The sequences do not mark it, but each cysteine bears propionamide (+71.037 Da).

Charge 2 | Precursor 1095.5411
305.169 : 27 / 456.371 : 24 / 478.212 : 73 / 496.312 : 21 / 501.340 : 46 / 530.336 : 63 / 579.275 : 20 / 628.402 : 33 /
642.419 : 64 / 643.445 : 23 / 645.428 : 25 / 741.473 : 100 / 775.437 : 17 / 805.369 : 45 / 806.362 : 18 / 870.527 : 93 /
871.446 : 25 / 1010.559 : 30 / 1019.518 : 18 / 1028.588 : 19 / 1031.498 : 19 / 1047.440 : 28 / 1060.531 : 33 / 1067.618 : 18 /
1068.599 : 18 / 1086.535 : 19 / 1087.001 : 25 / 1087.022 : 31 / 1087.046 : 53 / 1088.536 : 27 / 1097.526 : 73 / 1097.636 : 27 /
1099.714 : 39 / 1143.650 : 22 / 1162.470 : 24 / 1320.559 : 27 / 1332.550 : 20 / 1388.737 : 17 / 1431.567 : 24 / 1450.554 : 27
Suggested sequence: KTSLVIVESADNQPETCER
Certainty: very likely
PTMs: only the fixed ones
Theoretical neutral mass: 2189.0634 Da
Error: +1.9 ppm
Intensity explained: 38%
Species: Homo sapiens
Neutral mass: 2189.068 Da
Interpreted peaks:
mz,ion
478.212,y(3) +CER
1047.440,y(8)
1162.470,y(9) +D
1320.559,y(11) +SA
1031.498,y(18)^2
642.419,b(6)
741.473,b(7) +V
870.527,b(8) +E
1028.588,b(10) +SA
1431.567,y(12)-H2O
1086.535,parent-H2O^2
1087.022,parent-NH3^2

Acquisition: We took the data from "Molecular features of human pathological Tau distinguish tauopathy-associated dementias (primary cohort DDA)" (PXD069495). The origin of the sample is Homo sapiens. Conditions of this sample: material: cerebral cortex; clinical group: Alzheimer disease; extract: sarkosyl-insoluble fraction. Proteins were subjected to digestion with trypsin. Instrument for these spectra: timsTOF Pro.